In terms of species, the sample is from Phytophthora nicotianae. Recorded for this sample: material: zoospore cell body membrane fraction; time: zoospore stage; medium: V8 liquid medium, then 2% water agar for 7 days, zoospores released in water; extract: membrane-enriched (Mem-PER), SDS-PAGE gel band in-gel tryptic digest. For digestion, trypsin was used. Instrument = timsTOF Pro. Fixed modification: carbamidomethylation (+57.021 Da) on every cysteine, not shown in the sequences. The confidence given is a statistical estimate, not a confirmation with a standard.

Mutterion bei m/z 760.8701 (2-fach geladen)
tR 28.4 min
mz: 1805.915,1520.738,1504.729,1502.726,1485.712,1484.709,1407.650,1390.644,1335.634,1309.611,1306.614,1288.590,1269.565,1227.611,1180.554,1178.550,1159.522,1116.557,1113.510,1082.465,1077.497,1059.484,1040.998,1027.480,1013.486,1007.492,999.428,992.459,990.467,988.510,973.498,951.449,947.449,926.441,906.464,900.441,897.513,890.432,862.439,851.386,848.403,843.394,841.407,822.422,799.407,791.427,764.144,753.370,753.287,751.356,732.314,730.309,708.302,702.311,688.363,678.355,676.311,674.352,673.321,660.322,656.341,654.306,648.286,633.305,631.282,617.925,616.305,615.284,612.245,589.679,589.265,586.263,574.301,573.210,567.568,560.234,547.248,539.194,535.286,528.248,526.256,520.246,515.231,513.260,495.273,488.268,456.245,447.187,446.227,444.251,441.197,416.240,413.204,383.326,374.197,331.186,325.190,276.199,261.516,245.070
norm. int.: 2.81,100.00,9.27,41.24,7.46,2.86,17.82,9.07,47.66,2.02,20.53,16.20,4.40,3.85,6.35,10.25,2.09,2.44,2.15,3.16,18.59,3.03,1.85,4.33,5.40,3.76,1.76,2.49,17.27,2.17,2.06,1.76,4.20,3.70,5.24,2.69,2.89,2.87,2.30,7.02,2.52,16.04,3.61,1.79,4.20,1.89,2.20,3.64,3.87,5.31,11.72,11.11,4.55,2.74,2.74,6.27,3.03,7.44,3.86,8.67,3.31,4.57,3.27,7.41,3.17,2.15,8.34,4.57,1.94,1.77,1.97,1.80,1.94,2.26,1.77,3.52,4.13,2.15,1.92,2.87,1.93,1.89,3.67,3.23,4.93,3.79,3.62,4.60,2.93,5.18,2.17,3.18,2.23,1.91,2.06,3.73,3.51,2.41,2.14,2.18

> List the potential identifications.
ITQTSFLDSSFM[Oxidation]K, 99%

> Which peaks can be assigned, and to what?
528.248 y4
615.284 y5
730.309 y6
843.394 y7
990.467 y8
1077.497 y9
1178.550 y10
1306.614 y11
1407.650 y12
444.251 b4
678.355 b6
791.427 b7
906.464 b8
1227.611 b11
413.204 y7-18(2+)
1059.484 y9-18
1288.590 y11-18
1390.644 y12-17
325.190 b3-18
513.260 b5-18
1520.738 prec

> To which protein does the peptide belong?
Dynein heavy chain, cytoplasmic (L917_18307, W2K9T5), residues 3636 to 3648; number of other genes with the same peptide: 4.

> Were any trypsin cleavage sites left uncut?
No missed cleavages.

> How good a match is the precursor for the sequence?
The error is +1.8 ppm relative to the theoretical m/z of 760.8687.

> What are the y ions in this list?
y4, y5, y6, y7, y8, y9, y10, y11 and y12.